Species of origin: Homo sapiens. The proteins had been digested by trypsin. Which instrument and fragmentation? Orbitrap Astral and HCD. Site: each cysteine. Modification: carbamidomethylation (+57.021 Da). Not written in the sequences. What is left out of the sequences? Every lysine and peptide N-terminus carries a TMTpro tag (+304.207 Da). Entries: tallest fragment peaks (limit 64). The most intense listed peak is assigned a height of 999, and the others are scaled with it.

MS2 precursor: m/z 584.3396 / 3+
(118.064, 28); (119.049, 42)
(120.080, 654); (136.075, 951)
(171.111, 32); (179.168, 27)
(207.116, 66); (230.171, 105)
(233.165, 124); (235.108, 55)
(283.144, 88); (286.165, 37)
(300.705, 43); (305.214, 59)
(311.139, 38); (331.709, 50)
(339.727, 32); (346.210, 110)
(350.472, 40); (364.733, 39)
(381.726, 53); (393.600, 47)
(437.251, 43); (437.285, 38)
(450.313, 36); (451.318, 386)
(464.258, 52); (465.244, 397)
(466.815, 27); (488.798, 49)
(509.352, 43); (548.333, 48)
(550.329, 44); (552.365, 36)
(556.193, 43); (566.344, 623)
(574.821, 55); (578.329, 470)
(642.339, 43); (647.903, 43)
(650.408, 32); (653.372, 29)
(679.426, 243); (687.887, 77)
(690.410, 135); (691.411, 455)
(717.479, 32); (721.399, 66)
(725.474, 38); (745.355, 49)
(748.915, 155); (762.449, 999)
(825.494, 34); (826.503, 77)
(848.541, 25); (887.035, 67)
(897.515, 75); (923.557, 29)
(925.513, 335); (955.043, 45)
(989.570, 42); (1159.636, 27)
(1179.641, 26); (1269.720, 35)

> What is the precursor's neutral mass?
From (m/z − 1.00728) × 3 we get 1749.997 Da.

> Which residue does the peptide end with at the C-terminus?
Lysine, written K.

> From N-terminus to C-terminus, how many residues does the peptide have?
The peptide has 9 residues.

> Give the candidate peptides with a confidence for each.
CLLAYFLDK (very high, 99%)

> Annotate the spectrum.
mz,ion
120.080,F immonium
136.075,Y immonium
235.108,internal AY
283.144,internal YF-CO
305.214,intact tag
311.139,internal YF
331.709,y3-NH3 2+
437.251,a1
451.318,y1
465.244,b1
548.333,y2-H2O
550.329,a2
566.344,y2
578.329,b2
679.426,y3
691.411,b3
762.449,b4
826.503,y4
897.515,a5
925.513,b5
989.570,y5
1269.720,y8-NH3

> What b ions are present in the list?
b1, b2, b3, b4 and b5.

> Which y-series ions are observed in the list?
y1, y2, y3, y4 and y5.

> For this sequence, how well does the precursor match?
Calculated m/z: 584.3401; error: -0.8 ppm.

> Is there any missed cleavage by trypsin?
None.